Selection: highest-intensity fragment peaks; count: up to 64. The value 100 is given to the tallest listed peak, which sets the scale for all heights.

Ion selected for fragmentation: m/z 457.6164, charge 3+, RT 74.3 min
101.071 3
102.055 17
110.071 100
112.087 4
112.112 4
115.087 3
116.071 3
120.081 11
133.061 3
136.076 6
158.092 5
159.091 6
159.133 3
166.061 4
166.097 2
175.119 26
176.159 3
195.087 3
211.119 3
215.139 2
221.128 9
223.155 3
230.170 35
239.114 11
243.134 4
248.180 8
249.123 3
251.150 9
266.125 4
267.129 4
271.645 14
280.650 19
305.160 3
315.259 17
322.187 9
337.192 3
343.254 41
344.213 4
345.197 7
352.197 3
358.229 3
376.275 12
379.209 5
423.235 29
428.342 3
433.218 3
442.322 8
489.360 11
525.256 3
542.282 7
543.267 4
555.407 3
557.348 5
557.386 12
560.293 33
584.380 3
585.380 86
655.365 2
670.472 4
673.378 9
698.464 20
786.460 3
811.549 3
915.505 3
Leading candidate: (+229.16)-IIEILHTFR, 0.99
Modifications: a TMT 6/10/11-plex tag on the N-terminus; Mass error: -0.8 ppm; Share of listed intensity explained: 82%; Neutral mass: 1369.827 Da; Order not fixed by the main ion series: none
Assignments:
  102.055 E immonium
  110.071 H immonium
  112.087 R-NH3 immonium
  120.081 F immonium
  158.092 y1-NH3
  175.119 y1
  211.119 int(HT-CO)
  215.139 int(IE-CO)
  221.128 int(TF-CO)
  223.155 int(LH-CO)
  230.170 tag ion
  239.114 int(HT)
  243.134 int(IE)
  249.123 int(TF)
  251.150 int(LH)
  271.645 y4-H2O++
  280.650 y4++
  305.160 y2-NH3
  315.259 a1
  322.187 y2
  337.192 y5++
  343.254 b1
  352.197 int(LHT)
  423.235 y3
  428.342 a2
  542.282 y4-H2O
  543.267 y4-NH3
  557.386 a3
  560.293 y4
  585.380 b3
  655.365 y5-H2O
  670.472 a4
  673.378 y5
  698.464 b4
  786.460 y6
  811.549 b5
  915.505 y7

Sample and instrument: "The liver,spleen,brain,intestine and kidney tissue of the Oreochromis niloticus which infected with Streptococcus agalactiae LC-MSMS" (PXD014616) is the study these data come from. Species sampled: Oreochromis niloticus niloticus. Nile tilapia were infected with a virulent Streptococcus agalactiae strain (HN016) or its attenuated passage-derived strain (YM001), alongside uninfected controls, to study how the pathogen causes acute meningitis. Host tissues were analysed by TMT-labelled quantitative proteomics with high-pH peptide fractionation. Experimental condition: fraction: 10. Peptides were generated by digestion with trypsin. Data were collected with HCD fragmentation on Q Exactive.